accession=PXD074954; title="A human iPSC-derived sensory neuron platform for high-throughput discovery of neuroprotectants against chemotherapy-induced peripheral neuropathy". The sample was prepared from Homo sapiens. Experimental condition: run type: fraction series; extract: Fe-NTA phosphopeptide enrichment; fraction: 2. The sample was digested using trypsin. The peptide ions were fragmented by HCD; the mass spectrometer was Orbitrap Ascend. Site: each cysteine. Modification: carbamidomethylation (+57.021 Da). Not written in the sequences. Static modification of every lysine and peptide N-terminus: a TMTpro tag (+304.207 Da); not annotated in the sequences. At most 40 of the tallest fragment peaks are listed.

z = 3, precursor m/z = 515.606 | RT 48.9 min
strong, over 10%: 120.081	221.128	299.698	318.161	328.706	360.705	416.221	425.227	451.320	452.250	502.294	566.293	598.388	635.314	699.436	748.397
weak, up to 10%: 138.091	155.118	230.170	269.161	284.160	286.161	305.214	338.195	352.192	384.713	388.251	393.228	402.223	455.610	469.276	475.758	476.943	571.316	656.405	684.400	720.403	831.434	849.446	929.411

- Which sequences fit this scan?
  M(ox)NS(ph)LTFK
Est. probability: 99%

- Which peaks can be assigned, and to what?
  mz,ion
120.081,Imm-F
299.698,y2^2
305.214,whole tag
451.320,y1
452.250,b1
502.294,b2-64
566.293,b2
598.388,y2
635.314,b3-98
699.436,y3
748.397,b4-98
849.446,b5-98
929.411,b5-18

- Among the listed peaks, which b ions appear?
  b1 and b2.